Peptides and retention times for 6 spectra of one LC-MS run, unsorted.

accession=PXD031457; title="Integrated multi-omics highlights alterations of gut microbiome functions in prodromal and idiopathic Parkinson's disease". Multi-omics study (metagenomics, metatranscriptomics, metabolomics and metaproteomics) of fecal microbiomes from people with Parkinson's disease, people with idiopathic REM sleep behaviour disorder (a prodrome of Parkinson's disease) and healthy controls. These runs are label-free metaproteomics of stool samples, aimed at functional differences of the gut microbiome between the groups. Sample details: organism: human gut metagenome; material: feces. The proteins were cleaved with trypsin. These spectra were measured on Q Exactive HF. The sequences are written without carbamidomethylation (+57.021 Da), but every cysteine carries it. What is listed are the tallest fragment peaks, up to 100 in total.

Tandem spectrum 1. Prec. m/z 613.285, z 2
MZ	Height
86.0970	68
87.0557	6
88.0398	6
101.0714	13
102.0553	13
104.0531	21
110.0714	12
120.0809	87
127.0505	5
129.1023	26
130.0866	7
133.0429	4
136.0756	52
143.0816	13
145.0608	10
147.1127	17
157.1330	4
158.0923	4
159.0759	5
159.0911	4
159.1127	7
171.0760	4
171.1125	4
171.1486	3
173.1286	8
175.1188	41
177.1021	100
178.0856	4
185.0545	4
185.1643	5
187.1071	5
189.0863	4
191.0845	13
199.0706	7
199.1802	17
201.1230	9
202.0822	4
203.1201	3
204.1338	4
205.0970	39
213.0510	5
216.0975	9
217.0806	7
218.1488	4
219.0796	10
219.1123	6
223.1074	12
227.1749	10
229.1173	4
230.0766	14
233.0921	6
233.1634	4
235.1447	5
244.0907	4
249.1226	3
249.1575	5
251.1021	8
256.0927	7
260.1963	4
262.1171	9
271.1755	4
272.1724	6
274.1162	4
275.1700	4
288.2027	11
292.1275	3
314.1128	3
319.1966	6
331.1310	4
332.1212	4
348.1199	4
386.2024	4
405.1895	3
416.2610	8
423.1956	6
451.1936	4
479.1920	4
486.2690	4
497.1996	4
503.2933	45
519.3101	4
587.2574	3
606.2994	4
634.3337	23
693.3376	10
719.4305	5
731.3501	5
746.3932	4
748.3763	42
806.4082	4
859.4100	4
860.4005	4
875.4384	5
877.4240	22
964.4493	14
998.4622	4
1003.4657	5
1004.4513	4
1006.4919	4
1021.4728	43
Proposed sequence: GFGSENMSQIR [99%]
Assigned peaks: 177.10 a2; 120.08 Imm-F; 86.10 Imm-L/I; 503.29 y4; 1021.47 y9; 748.38 y6; 175.12 y1; 205.10 b2; 634.33 y5; 877.42 y7; 104.05 Imm-M; 964.45 y8; 101.07 Imm-Q; 191.08 int. MS-CO; 102.06 Imm-E; 288.20 y2; 219.08 int. MS; 145.06 int. GS; 216.10 int. SQ; 262.12 b3; 416.26 y3; 217.08 int. SE; 199.07 int. SE-H2O; 87.06 Imm-N; 1003.47 y9-H2O; 731.35 y6-NH3; 127.05 int. GS-H2O; 158.09 y1-NH3; 189.09 int. SE-CO; 860.40 y7-NH3; 271.18 y2-NH3; 274.12 int. FGS-H2O; 859.41 y7-H2O; 1004.45 y9-NH3; 244.09 int. EN; 486.27 y4-NH3; 292.13 int. FGS
Retention time: 52.8 min

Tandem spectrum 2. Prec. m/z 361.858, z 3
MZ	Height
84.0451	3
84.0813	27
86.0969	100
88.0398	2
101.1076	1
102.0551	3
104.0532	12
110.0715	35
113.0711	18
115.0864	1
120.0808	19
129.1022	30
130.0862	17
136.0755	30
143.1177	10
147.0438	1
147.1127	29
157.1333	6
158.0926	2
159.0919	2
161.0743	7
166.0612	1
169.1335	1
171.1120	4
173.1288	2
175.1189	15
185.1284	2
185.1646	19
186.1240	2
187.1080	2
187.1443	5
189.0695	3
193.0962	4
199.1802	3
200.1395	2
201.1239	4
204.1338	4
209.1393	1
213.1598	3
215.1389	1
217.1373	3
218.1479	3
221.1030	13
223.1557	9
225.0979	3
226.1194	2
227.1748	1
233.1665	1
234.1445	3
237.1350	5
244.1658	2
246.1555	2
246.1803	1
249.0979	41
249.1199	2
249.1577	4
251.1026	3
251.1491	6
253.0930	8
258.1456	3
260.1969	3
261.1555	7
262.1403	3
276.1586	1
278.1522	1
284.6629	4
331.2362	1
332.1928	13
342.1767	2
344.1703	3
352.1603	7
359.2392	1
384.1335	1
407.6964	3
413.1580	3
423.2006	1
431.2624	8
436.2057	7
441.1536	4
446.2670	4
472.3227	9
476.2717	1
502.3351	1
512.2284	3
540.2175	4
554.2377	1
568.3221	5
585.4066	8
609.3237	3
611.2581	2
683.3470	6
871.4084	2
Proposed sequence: VLGMDHVAGGK [99%]
Assigned peaks: 86.10 Imm-L/I; 110.07 Imm-H; 129.10 y1-H2O; 147.11 y1; 84.08 Imm-K-NH3; 185.16 a2; 130.09 y1-NH3; 332.19 y4; 104.05 Imm-M; 143.12 int. LG-CO; 431.26 y5; 253.09 int. DH; 161.07 int. GM-CO; 436.21 y9(2+); 352.16 int. DHV; 261.16 y3; 683.35 y7; 237.14 int. HV; 568.32 y6; 284.66 y6(2+); 171.11 int. LG; 441.15 int. GMDH; 204.13 y2; 213.16 b2; 189.07 int. GM; 407.70 y8(2+); 225.10 int. DH-CO; 187.11 y2-NH3; 342.18 y7(2+); 186.12 y2-H2O; 871.41 y9; 88.04 Imm-D; 384.13 int. MDH; 423.20 int. DHVA; 209.14 int. HV-CO; 101.11 Imm-K
Retention time: 39.2 min

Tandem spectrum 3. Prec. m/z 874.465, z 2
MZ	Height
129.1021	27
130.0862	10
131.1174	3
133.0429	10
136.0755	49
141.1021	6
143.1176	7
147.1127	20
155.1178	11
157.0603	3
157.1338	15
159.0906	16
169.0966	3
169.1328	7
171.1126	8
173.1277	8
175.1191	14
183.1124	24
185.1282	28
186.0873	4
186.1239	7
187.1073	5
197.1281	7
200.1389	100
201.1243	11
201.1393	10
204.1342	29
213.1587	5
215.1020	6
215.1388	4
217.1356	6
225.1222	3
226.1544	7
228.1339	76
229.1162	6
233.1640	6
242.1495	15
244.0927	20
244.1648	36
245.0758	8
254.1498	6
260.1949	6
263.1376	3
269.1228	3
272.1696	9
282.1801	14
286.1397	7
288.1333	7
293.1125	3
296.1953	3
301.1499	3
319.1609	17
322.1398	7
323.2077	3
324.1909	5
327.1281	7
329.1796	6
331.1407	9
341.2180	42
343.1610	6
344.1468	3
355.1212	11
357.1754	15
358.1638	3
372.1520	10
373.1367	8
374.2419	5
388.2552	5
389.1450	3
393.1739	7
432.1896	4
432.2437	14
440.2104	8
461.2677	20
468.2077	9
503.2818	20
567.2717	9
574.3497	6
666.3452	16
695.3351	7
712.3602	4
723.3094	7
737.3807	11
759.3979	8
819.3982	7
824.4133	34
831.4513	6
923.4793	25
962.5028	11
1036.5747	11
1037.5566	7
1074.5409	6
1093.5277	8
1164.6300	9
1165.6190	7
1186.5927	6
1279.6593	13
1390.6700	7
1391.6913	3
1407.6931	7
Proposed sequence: NLIQDGAIVSAYALDGK [99%]
Assigned peaks: 200.14 a2; 228.13 b2; 136.08 Imm-Y; 341.22 b3; 824.41 y8; 204.13 y2; 185.13 int. AI; 129.10 y1-H2O; 923.48 y9; 244.09 int. QD; 147.11 y1; 503.28 y5; 319.16 y3; 666.35 y6; 357.18 int. IQD; 157.13 int. AI-CO; 242.15 int. IQ; 432.24 y4; 1279.66 y13; 1036.57 y10; 737.38 y7; 201.12 int. LD-CO; 130.09 y1-NH3; 372.15 int. QDGA; 567.27 b5-NH3; 1164.63 y12; 695.34 b7-NH3; 322.14 int. SAY; 393.17 int. SAYA; 286.14 int. LDG; 186.12 y2-H2O; 229.12 int. LD; 324.19 b3-NH3; 187.11 y2-NH3; 213.16 int. IV; 712.36 b7; 323.21 b3-H2O; 301.15 y3-H2O
Retention time: 107.9 min

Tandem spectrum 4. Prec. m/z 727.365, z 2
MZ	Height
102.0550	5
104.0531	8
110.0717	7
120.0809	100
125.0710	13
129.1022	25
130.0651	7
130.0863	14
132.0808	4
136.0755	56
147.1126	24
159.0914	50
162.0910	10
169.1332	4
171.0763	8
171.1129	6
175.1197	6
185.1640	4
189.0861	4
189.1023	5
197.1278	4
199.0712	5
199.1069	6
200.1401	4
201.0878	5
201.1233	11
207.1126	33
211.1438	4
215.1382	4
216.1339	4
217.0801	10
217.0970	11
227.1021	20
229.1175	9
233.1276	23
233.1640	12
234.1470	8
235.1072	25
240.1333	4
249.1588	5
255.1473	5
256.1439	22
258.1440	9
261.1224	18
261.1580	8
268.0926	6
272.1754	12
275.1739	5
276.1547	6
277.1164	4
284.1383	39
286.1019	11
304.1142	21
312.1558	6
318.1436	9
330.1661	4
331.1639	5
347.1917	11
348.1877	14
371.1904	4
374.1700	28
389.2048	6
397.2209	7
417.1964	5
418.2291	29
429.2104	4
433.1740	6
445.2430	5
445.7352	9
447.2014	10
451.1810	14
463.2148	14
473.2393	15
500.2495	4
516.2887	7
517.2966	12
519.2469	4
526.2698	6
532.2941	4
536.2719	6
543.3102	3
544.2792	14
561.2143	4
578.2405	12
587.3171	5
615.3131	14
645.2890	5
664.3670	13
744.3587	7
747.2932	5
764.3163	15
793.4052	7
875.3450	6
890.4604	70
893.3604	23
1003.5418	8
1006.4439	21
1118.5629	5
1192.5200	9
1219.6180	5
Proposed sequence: FSTDLPEFVAAEK [99%]
Assigned peaks: 120.08 Imm-F; 890.46 y8; 207.11 a2; 418.23 y4; 374.17 int. PEF; 235.11 b2; 129.10 y1-H2O; 147.11 y1; 304.11 int. STD; 473.24 int. PEFV; 451.18 b4; 615.31 int. PEFVAA; 544.28 int. PEFVA; 130.09 y1-NH3; 664.37 y6; 517.30 y5; 286.10 int. STD-H2O; 347.19 y3; 217.10 b2-H2O; 318.14 b3-H2O; 445.74 y8(2+); 258.14 y2-H2O; 1003.54 y9; 793.41 y7; 433.17 b4-H2O; 276.15 y2; 1118.56 y10; 102.06 Imm-E; 417.20 int. STDL; 1219.62 y11; 371.19 int. VAAE; 330.17 y3-NH3
Another precursor seems to contribute: YPWIEWDDNSK [z=2] - 261.12 b2; 348.19 y3; 447.20 b3; 463.21 y4; 578.24 y5; 764.32 y6; 893.36 y7; 1006.44 y8; 1192.52 y9
Retention time: 90.5 min

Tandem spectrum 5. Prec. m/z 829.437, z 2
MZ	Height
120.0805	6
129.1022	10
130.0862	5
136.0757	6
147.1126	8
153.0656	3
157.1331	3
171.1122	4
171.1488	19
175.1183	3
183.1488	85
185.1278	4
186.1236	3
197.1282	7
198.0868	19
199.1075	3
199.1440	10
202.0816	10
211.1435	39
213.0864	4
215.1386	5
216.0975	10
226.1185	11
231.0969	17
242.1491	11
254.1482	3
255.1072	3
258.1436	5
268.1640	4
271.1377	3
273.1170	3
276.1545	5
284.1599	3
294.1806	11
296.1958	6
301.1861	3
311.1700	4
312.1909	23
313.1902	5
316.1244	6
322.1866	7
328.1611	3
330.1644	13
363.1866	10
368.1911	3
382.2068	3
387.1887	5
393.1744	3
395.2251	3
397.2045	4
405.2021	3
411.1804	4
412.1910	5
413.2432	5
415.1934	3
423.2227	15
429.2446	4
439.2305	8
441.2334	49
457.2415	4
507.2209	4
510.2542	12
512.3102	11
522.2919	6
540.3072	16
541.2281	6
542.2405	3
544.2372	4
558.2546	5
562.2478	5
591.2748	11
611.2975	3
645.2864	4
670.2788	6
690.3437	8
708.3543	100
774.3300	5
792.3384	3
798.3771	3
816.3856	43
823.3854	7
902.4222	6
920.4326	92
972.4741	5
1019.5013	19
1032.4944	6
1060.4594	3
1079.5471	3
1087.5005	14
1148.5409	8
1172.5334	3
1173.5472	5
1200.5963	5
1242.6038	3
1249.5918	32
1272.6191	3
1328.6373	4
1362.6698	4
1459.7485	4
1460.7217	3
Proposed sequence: VVPITEVPDPTFSEK [98%]
Assigned peaks: 708.35 y6; 920.43 y8; 441.23 int. PITE; 1249.59 y11; 312.19 int. PIT; 1019.50 y9; 171.15 a2; 330.16 int. TEV; 510.25 y4; 294.18 int. PIT-H2O; 129.10 y1-H2O; 363.19 y3; 199.14 b2; 147.11 y1; 690.34 y6-H2O; 1148.54 y10; 823.39 y7; 120.08 Imm-F; 296.20 b3; 902.42 y8-H2O; 276.15 y2; 558.25 int. PDPTF; 412.19 y7(2+); 562.25 int. PTFSE; 258.14 y2-H2O; 130.09 y1-NH3; 1362.67 y12; 645.29 int. PDPTFS; 611.30 y5
Retention time: 82.2 min

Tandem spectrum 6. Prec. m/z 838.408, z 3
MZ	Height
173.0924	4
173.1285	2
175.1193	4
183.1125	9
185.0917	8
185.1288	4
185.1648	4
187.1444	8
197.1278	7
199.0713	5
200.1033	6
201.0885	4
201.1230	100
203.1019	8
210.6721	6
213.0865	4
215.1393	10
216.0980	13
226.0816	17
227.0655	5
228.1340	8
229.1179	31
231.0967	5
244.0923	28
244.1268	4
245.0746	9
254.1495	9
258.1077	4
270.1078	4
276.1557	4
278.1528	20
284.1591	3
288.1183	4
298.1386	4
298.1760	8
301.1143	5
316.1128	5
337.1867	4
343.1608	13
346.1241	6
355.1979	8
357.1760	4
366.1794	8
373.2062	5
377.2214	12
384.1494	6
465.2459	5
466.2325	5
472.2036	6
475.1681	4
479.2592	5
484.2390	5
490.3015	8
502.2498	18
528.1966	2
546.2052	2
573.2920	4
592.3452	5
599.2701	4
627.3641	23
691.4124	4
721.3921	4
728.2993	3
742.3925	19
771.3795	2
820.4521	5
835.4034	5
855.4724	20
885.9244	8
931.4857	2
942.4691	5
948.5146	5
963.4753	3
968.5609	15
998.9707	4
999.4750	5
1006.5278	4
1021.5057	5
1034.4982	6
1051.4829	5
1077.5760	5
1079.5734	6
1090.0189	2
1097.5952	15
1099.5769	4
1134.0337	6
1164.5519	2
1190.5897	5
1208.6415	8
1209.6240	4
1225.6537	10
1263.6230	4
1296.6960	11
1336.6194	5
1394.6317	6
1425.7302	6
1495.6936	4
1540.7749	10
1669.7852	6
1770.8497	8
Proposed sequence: DLNEGTLTEDEAQELIDHLVMK [99%]
Assigned peaks: 201.12 a2; 229.12 b2; 244.09 int. NE; 627.36 y5; 278.15 y2; 855.47 y7; 742.39 y6; 226.08 int. NE-H2O; 968.56 y8; 1097.60 y9; 216.10 int. NE-CO; 343.16 b3; 377.22 y3; 1296.70 y11; 215.14 int. TL; 1225.65 y10; 1540.77 y13; 245.07 int. ED; 228.13 int. LN; 490.30 y4; 187.14 int. TL-CO; 1770.85 y15; 1208.64 y10-NH3; 885.92 y15(2+); 203.10 int. TE-CO; 197.13 int. TL-H2O; 346.12 int. TED; 1425.73 y12; 1079.57 y9-H2O; 1134.03 y20-H2O(2+); 472.20 b4; 200.10 int. AQ; 1669.79 y14; 479.26 int. LIDH; 1021.51 y18(2+); 227.07 int. ED-H2O; 465.25 int. DHLV; 316.11 int. DEA; 301.11 int. NEG; 835.40 y14(2+); 231.10 int. TE; 373.21 int. GTLT; 942.47 y16(2+); 1190.59 y21-H2O(2+); 475.17 int. TEDE; 288.12 int. EGT; 357.18 int. LNE; 270.11 int. EGT-H2O; 258.11 int. QE; 213.09 int. TE-H2O
Retention time: 122.4 min